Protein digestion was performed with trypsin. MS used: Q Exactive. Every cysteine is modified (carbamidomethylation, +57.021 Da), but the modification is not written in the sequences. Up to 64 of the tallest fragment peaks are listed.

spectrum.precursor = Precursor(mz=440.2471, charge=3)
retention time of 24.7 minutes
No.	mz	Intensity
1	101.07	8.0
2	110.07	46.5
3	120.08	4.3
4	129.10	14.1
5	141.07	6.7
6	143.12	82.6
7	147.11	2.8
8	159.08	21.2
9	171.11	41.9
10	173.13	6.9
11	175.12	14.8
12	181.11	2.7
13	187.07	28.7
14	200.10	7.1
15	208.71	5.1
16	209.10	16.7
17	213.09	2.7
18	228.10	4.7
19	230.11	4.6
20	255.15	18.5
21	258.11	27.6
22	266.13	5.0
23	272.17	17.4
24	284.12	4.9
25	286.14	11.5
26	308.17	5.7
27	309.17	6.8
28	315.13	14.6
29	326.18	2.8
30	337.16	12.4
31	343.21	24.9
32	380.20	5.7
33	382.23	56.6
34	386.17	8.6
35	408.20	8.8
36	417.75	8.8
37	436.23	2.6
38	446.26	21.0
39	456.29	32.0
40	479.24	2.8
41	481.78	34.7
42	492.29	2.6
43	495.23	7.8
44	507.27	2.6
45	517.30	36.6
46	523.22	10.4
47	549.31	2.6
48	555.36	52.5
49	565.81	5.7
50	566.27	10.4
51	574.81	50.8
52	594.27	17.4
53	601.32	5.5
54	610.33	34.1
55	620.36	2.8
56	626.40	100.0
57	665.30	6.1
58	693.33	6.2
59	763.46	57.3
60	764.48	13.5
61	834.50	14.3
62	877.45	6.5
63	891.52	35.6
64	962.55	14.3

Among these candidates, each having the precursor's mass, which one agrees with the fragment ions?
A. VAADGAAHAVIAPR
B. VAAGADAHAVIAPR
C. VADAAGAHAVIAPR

Candidate C.

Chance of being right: 0.99
Ion assignments: 110.07 [H immonium], 143.12 [a2], 159.08 [int(AD-CO)], 171.11 [b2], 175.12 [y1], 181.11 [int(AH-CO)], 187.07 [int(AD)], 200.10 [int(AAG)], 209.10 [int(AH)], 255.15 [y2-NH3], 258.11 [int(ADA)], 266.13 [int(GAH)], 272.17 [y2], 286.14 [b3], 308.17 [int(HAV)], 315.13 [int(DAAG)], 326.18 [y3-NH3], 337.16 [int(AGAH)], 343.21 [y3], 382.23 [y7++], 417.75 [y8++], 446.26 [y9++], 456.29 [y4], 481.78 [y10++], 517.30 [y11++], 555.36 [y5], 565.81 [y12-H2O++], 574.81 [y12++], 601.32 [y13-H2O++], 610.33 [y13++], 626.40 [y6], 693.33 [b8], 763.46 [y7], 834.50 [y8], 891.52 [y9], 962.55 [y10]